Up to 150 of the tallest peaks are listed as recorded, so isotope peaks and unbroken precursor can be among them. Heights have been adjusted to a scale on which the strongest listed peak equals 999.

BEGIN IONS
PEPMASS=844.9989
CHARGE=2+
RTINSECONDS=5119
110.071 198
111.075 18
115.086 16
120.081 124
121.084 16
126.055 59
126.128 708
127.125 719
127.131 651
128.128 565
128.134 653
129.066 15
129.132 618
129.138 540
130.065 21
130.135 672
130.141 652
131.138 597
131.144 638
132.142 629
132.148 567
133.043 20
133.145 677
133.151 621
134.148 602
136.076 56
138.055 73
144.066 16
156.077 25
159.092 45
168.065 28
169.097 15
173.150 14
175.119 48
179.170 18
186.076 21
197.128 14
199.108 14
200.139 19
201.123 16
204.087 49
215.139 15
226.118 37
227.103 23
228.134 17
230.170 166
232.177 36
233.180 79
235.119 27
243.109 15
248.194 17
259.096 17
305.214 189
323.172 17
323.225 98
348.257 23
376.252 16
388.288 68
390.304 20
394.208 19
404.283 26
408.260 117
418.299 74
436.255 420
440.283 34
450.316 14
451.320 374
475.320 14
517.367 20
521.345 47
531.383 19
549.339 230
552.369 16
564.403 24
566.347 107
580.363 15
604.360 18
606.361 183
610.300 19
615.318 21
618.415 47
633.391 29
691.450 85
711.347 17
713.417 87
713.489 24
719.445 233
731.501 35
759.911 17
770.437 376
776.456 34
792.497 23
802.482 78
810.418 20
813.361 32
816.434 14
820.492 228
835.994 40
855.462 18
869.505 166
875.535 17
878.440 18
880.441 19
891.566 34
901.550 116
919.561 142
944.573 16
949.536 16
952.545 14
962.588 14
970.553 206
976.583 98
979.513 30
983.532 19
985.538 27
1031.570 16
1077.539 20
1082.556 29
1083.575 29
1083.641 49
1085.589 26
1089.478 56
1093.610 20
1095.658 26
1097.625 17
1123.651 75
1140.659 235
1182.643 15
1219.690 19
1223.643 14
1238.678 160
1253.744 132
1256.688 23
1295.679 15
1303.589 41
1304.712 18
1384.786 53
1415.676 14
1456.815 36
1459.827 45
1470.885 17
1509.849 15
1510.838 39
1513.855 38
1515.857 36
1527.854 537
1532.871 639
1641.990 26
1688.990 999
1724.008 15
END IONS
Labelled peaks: 451.320 [y1 +K(+304.21)] | 566.347 [y2 +D] | 713.417 [y3 +F] | 770.437 [y4 +G] | 869.505 [y5 +V] | 970.553 [y6 +T] | 1083.641 [y7 +L] | 1140.659 [y8 +G] | 1253.744 [y9 +I] | 436.255 [b1 +(+304.21)-M] | 549.339 [b2 +I] | 606.361 [b3 +G] | 719.445 [b4 +L] | 820.492 [b5 +T] | 919.561 [b6 +V] | 976.583 [b7 +G] | 1123.651 [b8 +F] | 1238.678 [b9 +D] | 952.545 [y6-H2O] | 802.482 [b5-H2O] | 901.550 [b6-H2O] | 408.260 [a1] | 521.345 [a2] | 691.450 [a4] | 792.497 [a5] | 891.566 [a6] | 1095.658 [a8] | 835.994 [precursor-H2O++] | 1688.990 [precursor] | 197.128 [internal LT-H2O] | 201.123 [internal TV] | 215.139 [internal LT] | 120.081 [Imm-F] | 305.214 [cleaved tag] | 126.128 [reporter] | 127.125 [reporter] | 127.131 [reporter] | 128.128 [reporter] | 128.134 [reporter] | 129.132 [reporter] | 129.138 [reporter] | 130.135 [reporter] | 130.141 [reporter] | 131.138 [reporter] | 131.144 [reporter] | 132.142 [reporter] | 132.148 [reporter] | 133.145 [reporter] | 133.151 [reporter] | 134.148 [reporter] | 121.084 [Imm-F isotope]
Putative peptide: (+304.21)-MIGLTVGFDK(+304.21)
Conf.: high
Alternatives: none in contention
Modifications: a TMTpro tag on the N-terminus and a TMTpro tag on K10
Monoisotopic mass: 1687.9828 Da
Intensity explained: 79%
Bond coverage: 9 of 9
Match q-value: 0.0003
Precursor neutral mass: 1687.983 Da

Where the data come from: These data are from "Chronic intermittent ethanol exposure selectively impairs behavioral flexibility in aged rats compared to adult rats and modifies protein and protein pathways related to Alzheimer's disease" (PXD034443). The sample was sourced from Rattus norvegicus. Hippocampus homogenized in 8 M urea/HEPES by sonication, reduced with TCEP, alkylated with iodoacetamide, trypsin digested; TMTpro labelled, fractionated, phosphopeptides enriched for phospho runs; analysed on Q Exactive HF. Experimental condition: material: hippocampus; time: young adult (8 weeks old at start); tmt mix: ethanol gavage and water gavage rats; fraction: 19. Proteolysis was carried out with trypsin. Run on Q Exactive HF.